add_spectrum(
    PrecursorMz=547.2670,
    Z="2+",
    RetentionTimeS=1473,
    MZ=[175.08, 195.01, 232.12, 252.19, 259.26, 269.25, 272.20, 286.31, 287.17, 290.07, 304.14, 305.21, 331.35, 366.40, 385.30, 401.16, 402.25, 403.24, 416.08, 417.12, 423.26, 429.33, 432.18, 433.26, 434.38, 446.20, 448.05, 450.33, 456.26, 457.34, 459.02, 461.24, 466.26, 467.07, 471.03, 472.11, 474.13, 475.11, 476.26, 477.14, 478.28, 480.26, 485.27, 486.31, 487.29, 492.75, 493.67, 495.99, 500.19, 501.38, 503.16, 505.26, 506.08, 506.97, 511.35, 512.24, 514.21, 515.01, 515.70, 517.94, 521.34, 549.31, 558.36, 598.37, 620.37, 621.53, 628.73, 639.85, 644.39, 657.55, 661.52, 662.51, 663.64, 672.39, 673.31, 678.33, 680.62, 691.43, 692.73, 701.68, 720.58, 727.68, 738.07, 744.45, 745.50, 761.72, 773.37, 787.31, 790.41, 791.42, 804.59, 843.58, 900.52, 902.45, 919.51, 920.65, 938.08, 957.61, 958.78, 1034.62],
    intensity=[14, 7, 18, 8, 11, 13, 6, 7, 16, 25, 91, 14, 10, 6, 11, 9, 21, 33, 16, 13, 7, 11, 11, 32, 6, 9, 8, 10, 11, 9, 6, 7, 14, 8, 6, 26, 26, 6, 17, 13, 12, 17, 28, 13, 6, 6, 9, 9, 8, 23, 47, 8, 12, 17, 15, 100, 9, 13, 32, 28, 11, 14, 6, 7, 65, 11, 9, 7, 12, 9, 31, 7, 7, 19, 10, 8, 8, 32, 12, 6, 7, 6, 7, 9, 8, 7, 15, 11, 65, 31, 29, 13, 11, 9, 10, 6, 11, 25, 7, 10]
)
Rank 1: RFEDLEER - probable, 85%
PTMs: none; Elemental formula: C46H72N14O17; Theoretical neutral mass: 1092.5200 Da; Mass error: -0.5 ppm; Matched intensity: 22%; Backbone bonds with an ion: 2 of 7; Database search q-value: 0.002; Residues the ladder does not order: R1-F2, E3-E7
Fragment annotation: y1+ at 175.08; y6+ at 790.41; b7+ at 919.51; b5-NH3+ at 644.39; b7-NH3+ at 902.45; b2-NH3+ or y2-NH3+ at 287.17; y2+ or b2+ at 304.14; y5++ or b5++ at 331.35; y3+ or b3+ at 433.26; y5+ or b5+ at 661.52; b6-NH3+ or y6-NH3+ at 773.37; y6+ isotope at 791.42; b7+ isotope at 920.65

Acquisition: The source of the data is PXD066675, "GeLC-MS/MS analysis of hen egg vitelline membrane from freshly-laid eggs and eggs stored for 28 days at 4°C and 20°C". The sample was sourced from Gallus gallus. The sample: strain: Lohmann Tradition laying hens; material: egg vitelline membrane; time: 28 days storage; treatment: storage at 4 °C. The proteins were cleaved with trypsin. Acquisition was done on LTQ Orbitrap Velos. Fragment tolerance: 0.5 m/z.